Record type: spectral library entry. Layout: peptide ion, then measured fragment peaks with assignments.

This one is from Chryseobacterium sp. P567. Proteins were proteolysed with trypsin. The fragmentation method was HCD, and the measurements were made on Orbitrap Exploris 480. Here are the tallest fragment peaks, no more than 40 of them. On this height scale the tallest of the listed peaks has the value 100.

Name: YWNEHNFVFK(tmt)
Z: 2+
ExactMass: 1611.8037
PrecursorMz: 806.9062
productMz: [110.071, 120.080, 136.075, 159.091, 191.081, 202.077, 230.170, 248.180, 249.098, 252.109, 267.108, 301.130, 322.155, 350.150, 363.140, 376.276, 381.150, 399.177, 430.172, 464.191, 510.797, 523.344, 622.412, 642.263, 653.379, 702.300, 730.294, 730.862, 769.480, 774.935, 844.337, 866.497, 872.543, 883.522, 974.391, 991.408, 1020.581, 1149.620, 1263.672, 1455.704]
rel: [70, 21, 32, 14, 30, 100, 65, 15, 9, 14, 10, 9, 25, 33, 13, 63, 17, 7, 8, 15, 13, 98, 61, 8, 7, 16, 13, 11, 61, 9, 12, 9, 9, 78, 7, 9, 29, 12, 7, 7]
ann: ["Imm-H", "Imm-F", "Imm-Y", "Imm-W", null, null, "whole tag", null, "internal EH-H2O", "internal HN", "internal EH", "internal WN", "a2", "b2", "internal NEH-H2O", "y1", "internal NEH", "internal HNF", "internal WNE", "b3", "y6^2+", "y2", "y3", null, null, "a5", "b5", null, "y4", null, "b6", "y5-NH3", null, "y5", null, "b7", "y6", "y7", "y8", null]
ID confidence: almost certain, 99%

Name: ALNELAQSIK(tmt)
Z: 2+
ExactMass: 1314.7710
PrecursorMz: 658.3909
productMz: [157.133, 185.128, 202.078, 215.085, 216.098, 225.196, 226.082, 228.134, 230.170, 244.093, 299.171, 316.133, 339.166, 340.150, 344.127, 357.177, 376.276, 383.192, 385.172, 400.219, 411.186, 428.214, 489.360, 496.277, 505.318, 513.303, 529.319, 535.843, 541.298, 576.394, 630.365, 686.440, 687.424, 704.450, 740.451, 746.460, 775.487, 861.487, 888.570, 1017.614]
rel: [29, 18, 10, 17, 12, 5, 15, 8, 25, 45, 24, 6, 8, 8, 26, 29, 71, 5, 5, 9, 12, 33, 36, 12, 7, 6, 8, 5, 5, 71, 6, 10, 19, 60, 8, 8, 100, 17, 29, 7]
ann: ["a2", "b2", null, null, "internal QS", null, "internal NE-H2O", "internal LN", "whole tag", "internal NE", "b3", null, "internal LNE-H2O", null, null, "internal LNE", "y1", null, null, "a4", "b4-NH3", "b4", "y2", null, null, "a5", null, null, "b5", "y3", null, "y4-H2O", "y4-NH3", "y4", null, null, "y5", null, "y6", "y7"]
ID confidence: almost certain, 99%

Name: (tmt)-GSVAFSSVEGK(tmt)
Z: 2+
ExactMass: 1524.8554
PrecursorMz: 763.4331
productMz: [202.078, 230.170, 287.192, 374.224, 376.276, 400.276, 433.297, 434.260, 445.297, 473.292, 499.344, 505.297, 513.839, 544.329, 562.340, 598.412, 619.340, 661.408, 662.382, 667.885, 690.378, 691.398, 748.439, 754.430, 778.428, 809.423, 835.471, 847.452, 865.461, 928.484, 964.529, 982.540, 1053.576, 1093.572, 1197.660, 1296.703, 1367.742, 1368.742, 1369.744, 1371.747]
rel: [29, 100, 16, 26, 22, 9, 45, 9, 19, 32, 12, 9, 10, 46, 27, 15, 31, 10, 12, 45, 13, 27, 25, 25, 16, 9, 34, 9, 20, 13, 14, 28, 30, 27, 10, 17, 12, 44, 49, 84]
ann: [null, "whole tag", "b1", "b2", "y1", null, "y2", null, "a3", "b3", null, null, null, "b4", "y3", null, null, "y4", null, null, null, "b5", "y5", "precursor-H2O^2+", "b6", null, "y6", "b7-H2O", "b7", null, "b8", "y7", "y8", "b9", null, null, null, null, null, null]
ID confidence: almost certain, 99%

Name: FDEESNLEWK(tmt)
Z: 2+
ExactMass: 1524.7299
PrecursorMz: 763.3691
productMz: [110.071, 120.081, 136.076, 175.119, 201.123, 202.078, 217.097, 230.170, 232.140, 235.108, 245.077, 248.181, 263.103, 283.144, 311.139, 313.114, 315.259, 343.255, 347.167, 376.276, 380.161, 392.145, 398.171, 446.236, 562.355, 598.340, 662.338, 673.387, 691.397, 699.386, 731.416, 735.427, 773.378, 804.480, 901.471, 918.523, 1005.557, 1014.557, 1015.560, 1368.692]
rel: [18, 63, 57, 25, 12, 73, 10, 100, 90, 29, 16, 25, 41, 32, 30, 10, 12, 17, 19, 84, 28, 15, 32, 10, 90, 70, 41, 12, 79, 59, 38, 12, 68, 29, 17, 20, 32, 10, 16, 11]
ann: [null, "Imm-F", null, null, null, null, null, "whole tag", null, "a2", null, null, "b2", null, null, null, null, null, null, "y1", null, "b3", null, null, "y2", null, null, "y3-H2O", "y3", null, null, null, null, "y4", null, "y5", "y6", null, null, null]
ID confidence: almost certain, 99%